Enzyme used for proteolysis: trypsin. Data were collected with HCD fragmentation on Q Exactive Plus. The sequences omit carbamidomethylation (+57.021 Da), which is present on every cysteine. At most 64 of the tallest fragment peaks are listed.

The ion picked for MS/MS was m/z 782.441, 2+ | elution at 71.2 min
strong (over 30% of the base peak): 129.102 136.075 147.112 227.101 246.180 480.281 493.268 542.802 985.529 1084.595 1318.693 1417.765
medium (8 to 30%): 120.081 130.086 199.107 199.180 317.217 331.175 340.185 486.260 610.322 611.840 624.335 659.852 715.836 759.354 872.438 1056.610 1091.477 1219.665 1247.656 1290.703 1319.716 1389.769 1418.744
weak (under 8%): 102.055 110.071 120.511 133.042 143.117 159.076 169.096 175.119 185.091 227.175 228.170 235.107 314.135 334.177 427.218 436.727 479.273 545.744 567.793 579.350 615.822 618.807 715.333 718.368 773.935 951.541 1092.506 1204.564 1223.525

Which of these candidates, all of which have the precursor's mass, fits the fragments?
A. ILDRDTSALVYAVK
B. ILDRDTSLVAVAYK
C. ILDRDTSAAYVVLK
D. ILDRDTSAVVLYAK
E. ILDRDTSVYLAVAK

Answer: A

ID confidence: confident, 99%
Peak identities: 147.112 y1, 246.180 y2, 317.217 y3, 480.281 y4, 579.350 y5, 951.541 y9, 611.840 y11++, 227.175 b2, 872.438 b8, 436.727 b8++, 985.529 b9, 493.268 b9++, 1084.595 b10, 542.802 b10++, 1247.656 b11, 624.335 b11++, 1318.693 b12, 659.852 b12++, 1417.765 b13, 129.102 y1-H2O, 130.086 y1-NH3, 228.170 y2-H2O, 615.822 b11-NH3++, 199.180 a2, 1219.665 a11, 1290.703 a12, 1389.769 a13, 159.076 int. SA, 235.107 int. YA, 334.177 int. VYA, 136.075 immonium Y